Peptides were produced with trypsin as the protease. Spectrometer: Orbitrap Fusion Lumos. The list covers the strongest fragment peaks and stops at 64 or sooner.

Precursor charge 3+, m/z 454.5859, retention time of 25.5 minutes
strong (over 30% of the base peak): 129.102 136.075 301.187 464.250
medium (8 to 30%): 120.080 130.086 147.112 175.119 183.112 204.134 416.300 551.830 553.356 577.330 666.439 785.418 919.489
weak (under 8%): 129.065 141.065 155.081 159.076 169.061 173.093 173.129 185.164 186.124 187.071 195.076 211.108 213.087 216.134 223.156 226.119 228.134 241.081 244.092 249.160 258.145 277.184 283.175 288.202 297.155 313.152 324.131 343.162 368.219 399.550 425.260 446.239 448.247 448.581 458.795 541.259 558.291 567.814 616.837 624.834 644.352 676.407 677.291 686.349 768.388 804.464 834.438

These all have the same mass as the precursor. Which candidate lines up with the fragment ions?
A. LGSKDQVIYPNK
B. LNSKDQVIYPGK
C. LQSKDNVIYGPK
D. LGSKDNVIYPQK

Best fit: B

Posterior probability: 99%
Marked peaks: y1-18 = 129.102 | y1-17 = 130.086 | imm. Y = 136.075 | y1 = 147.112 | int(PG) = 155.081 | y2-18 = 186.124 | y2 = 204.134 | b2-17 = 211.108 | int(SK) = 216.134 | b2 = 228.134 | int(DQ) = 244.092 | y3-18 = 283.175 | b3-18 = 297.155 | y3 = 301.187 | int(DQV) = 343.162 | y4-18 = 446.239 | precursor-18(3+) = 448.581 | y4 = 464.250 | b5-17 = 541.259 | b5 = 558.291 | y10(2+) = 567.814 | y5 = 577.330 | y11(2+) = 624.834 | y6 = 676.407 | b6 = 686.349 | b7-17 = 768.388 | b7 = 785.418 | y7 = 804.464 | y8 = 919.489